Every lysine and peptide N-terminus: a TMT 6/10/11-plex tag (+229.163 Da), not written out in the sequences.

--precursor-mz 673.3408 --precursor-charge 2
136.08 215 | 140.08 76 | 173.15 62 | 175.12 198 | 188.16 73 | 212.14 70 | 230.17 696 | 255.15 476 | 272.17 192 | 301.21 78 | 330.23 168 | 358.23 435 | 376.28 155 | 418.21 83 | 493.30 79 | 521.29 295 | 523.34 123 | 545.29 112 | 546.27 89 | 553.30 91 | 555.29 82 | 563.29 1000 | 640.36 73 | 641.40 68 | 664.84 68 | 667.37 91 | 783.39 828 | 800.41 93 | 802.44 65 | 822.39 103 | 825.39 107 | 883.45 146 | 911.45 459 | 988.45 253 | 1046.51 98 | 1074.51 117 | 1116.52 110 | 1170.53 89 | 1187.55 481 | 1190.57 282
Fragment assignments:
  175.12 y1
  272.17 y2
  563.29 y4
  825.39 y6
  988.45 y7
  358.23 b1
  521.29 b2
  783.39 b4
  911.45 b5
  1074.51 b6
  255.15 y2-NH3
  418.21 y3-NH3
  545.29 y4-H2O
  546.27 y4-NH3
  330.23 a1
  493.30 a2
  640.36 a3
  883.45 a5
  1046.51 a6
  136.08 immonium Y
  230.17 whole tag
Peptide: QYFDQYPR [near certain]
Molecular formula: C60[13C]4H89N14[15N]O17 | Calculated mass: 1344.6665 Da | Explained intensity: 73% | Cleavages seen: 6 of 7 | Source protein: Tight junction protein 1 (TJP1, O97758) | Protein positions: 1189-1196 | Species: Canis lupus

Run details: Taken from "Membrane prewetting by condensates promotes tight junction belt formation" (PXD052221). This sample is of Canis lupus familiaris origin. Recorded for this sample: strain: MDCK-II. Protein digestion was performed with trypsin. The spectra were recorded on Orbitrap Fusion Lumos.